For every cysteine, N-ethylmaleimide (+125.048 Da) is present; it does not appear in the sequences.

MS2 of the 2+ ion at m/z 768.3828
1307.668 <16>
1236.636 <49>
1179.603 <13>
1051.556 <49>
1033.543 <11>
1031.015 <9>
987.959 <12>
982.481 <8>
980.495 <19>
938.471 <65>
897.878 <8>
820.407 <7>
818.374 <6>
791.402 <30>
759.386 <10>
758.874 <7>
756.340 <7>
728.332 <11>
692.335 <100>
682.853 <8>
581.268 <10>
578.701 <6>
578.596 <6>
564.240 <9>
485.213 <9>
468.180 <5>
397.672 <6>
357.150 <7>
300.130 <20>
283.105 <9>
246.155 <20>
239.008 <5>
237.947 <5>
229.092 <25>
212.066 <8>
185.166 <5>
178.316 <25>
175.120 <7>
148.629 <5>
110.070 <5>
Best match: NNAGQLFVPSFDAR
Probability correct: 99%
PTMs: none
Mass error: -1.2 ppm
Matched intensity: 72%
Bonds covered: 9 of 13
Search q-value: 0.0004
Measured neutral mass: 1534.751 Da
Residues the ladder does not order: P9-D12
Peak labels: 175.120 = y1, 246.155 = y2, 692.335 = y6, 791.402 = y7, 938.471 = y8, 1051.556 = y9, 1179.603 = y10, 1236.636 = y11, 1307.668 = y12, 229.092 = b2, 300.130 = b3, 357.150 = b4, 485.213 = b5, 1033.543 = y9-H2O, 212.066 = b2-NH3, 283.105 = b3-NH3, 468.180 = b5-NH3, 581.268 = b6-NH3, 728.332 = b7-NH3

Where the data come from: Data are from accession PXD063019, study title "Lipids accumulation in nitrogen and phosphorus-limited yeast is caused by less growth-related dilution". Organisms in this study: Yarrowia lipolytica and Rhodotorula toruloides. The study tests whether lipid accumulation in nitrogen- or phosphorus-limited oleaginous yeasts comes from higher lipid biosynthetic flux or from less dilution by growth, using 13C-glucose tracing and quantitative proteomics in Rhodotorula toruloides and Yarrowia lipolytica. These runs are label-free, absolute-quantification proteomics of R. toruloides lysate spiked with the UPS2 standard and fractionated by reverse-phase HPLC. Sample details: strain: IFO0880; material: cells; method: label-free data-dependent acquisition, Orbitrap Fusion Lumos. Digestion of the proteins employed trypsin. MS2 fragmentation method: HCD.